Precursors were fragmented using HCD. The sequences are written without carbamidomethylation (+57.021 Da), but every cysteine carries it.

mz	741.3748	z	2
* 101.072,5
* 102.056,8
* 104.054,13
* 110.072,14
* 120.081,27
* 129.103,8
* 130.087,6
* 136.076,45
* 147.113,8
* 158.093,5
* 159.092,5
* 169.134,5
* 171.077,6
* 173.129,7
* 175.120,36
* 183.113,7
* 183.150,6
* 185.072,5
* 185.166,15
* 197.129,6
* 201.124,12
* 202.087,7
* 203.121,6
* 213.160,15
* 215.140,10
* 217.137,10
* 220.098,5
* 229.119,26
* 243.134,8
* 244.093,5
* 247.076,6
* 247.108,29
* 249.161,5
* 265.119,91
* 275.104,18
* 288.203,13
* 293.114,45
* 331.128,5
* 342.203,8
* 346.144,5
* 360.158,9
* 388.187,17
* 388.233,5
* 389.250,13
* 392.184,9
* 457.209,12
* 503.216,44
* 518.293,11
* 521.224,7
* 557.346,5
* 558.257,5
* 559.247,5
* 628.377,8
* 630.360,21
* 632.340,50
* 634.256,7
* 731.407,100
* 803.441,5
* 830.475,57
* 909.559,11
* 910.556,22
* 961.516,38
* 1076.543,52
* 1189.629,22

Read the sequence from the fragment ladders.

From precursor m/z 741.3748 and charge 2+, the neutral mass comes to 1480.735 Da.

Beginning at water plus a proton (19.018), read the y ions from the C-terminus:
y1 175.120: +156.102 = R
y2 288.203: +113.083 = L/I
y3 389.250: +101.047 = T
y4 518.293: +129.043 = E
y5 632.340: +114.047 = N
y6 731.407: +99.067 = V
y7 830.475: +99.068 = V
y8 961.516: +131.041 = M
y9 1076.543: +115.027 = D
y10 1189.629: +113.086 = L/I
From: last y ion; to: whole peptide (MH+); difference: 292.11 = a gap, perhaps E + Y

The b-ion series, read from the N-terminus, with a start of 1.007 (one proton):
b2 293.114: +292.107 = a gap, perhaps E + Y
b4 521.224: +228.110 = a gap, perhaps D + L/I, or E + V, or M + P

Reading, N- to C-terminus: [292.107]LDMVVNETLR (unresolved stretches are given as masses). Mass does not tell L from I, so L stands for either.

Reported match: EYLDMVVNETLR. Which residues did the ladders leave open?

292.107: EY, 292.106 by calculation
Calculated mass 1480.723 Da; observed 1480.735 Da.

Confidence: 0.99
Fragment annotation:
ion	m/z
a1	102.056
immonium M	104.054
immonium Y	136.076
y1-NH3	158.093
y1	175.120
int(TL-H2O)	197.129
int(LD-CO)	201.124
int(TL)	215.140
int(LD)	229.119
int(NE)	244.093
int(DM)	247.076
a2	265.119
b2-H2O	275.104
y2	288.203
b2	293.114
int(DMV)	346.144
int(LDM)	360.158
b3-H2O	388.187
y3	389.250
int(YLD)	392.184
b4-H2O	503.216
y4	518.293
b4	521.224
y5	632.340
b5-H2O	634.256
y6	731.407
y7	830.475
y8	961.516
y9	1076.543
y10	1189.629